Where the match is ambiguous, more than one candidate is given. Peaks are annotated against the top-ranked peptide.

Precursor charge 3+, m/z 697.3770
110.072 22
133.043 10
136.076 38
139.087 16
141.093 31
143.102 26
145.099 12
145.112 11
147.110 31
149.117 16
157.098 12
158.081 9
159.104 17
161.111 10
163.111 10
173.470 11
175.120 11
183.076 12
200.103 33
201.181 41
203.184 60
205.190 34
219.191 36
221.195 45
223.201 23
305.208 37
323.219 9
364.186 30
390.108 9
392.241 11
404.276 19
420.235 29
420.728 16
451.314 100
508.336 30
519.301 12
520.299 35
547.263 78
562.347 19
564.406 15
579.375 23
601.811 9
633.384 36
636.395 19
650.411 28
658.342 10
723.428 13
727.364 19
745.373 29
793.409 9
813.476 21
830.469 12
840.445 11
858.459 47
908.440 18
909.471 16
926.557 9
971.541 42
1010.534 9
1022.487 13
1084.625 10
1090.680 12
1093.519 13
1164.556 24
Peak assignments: 451.31 [y1], 579.38 [y2], 650.41 [y3], 813.48 [y4], 926.56 [y5], 392.24 [b1], 520.30 [b2], 633.38 [b3], 793.41 [b4], 908.44 [b5], 1022.49 [b6], 1093.52 [b7], 1164.56 [b8], 562.35 [y2-NH3], 390.11 [internal C(+57.02)DN], 133.04 [imm C(cam)], 136.08 [imm Y]
Putative peptide: (+304.21)-SQIC(+57.02)DNAALYAQK(+304.21)
ID confidence: 99%
Not ruled out: none found
Modified residues: an iTRAQ 8-plex tag on the N-terminus, carbamidomethylation on C4 and an iTRAQ 8-plex tag on K13
Formula: C76[13C]14H148N24[15N]2O28S
Calculated monoisotopic mass: 2089.1087 Da
Precursor error: +0.2 ppm
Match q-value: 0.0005
Source protein: Exportin-2 (CSE1L, A0A0B8RZM8)
Taxon: Sus scrofa

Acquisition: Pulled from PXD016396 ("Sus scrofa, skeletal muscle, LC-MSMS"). The origin of the sample is Sus scrofa domesticus. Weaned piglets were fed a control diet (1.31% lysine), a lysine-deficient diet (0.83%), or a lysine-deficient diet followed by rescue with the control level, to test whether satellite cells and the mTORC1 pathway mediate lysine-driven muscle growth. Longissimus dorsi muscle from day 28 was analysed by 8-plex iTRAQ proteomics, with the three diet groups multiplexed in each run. Recorded for this sample: run type: fraction series; strain: Duroc x Landrace x Large White crossbred; material: longissimus dorsi skeletal muscle; multiplexed diets: control (1.31% lysine), lysine deficiency (0.83% lysine), lysine rescue, pooled reference; fraction: 14. The protease used was trypsin. MS instrument: Orbitrap Fusion | fragmentation: HCD.